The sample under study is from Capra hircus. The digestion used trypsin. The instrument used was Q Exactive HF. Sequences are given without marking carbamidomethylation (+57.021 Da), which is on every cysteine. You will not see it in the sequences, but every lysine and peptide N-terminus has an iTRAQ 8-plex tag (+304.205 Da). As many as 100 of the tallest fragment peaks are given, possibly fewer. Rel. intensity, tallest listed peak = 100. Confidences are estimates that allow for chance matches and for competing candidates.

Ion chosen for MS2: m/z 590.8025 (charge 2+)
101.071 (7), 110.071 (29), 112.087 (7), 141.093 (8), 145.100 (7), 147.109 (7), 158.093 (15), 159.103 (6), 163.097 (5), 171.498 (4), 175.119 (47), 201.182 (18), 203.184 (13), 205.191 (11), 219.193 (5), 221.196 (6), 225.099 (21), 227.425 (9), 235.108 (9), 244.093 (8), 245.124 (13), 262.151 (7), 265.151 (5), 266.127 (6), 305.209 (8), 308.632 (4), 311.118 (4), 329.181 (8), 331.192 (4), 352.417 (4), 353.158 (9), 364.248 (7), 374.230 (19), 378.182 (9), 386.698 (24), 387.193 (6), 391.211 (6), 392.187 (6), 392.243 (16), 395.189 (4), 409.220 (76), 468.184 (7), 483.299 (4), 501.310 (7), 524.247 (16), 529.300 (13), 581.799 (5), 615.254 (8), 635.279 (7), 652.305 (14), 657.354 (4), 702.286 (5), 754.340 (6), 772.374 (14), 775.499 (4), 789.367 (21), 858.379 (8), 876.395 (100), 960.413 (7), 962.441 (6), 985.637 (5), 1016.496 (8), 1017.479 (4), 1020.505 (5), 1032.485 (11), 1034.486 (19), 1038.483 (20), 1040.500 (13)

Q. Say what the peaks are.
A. 175.119 (y1+ +R), 262.151 (y2+ +S), 409.220 (y3+ +F), 524.247 (y4+ +D), 652.305 (y5+ +Q), 789.367 (y6+ +H), 395.189 (y6++), 392.243 (b1+ +S), 529.300 (b2+ +H), 657.354 (b3+ +Q), 772.374 (b4+ +D), 386.698 (b4++), 158.093 (y1-NH3+), 245.124 (y2-NH3+), 391.211 (y3-H2O+), 392.187 (y3-NH3+), 635.279 (y5-NH3+), 378.182 (b4-NH3++), 364.248 (a1+), 501.310 (a2+), 581.799 (prec-H2O++), 235.108 (int FS), 244.093 (int QD), 266.127 (int HQ), 101.071 (immonium Q), 110.071 (immonium H), 112.087 (immonium R-NH3)

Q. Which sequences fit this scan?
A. SHQDFSR - 99%

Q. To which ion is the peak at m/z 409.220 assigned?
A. At m/z 409.220 the ion is y3+, which denotes the last 3 residues (FSR), charge 1+.

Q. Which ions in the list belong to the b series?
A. b1, b2, b3 and b4.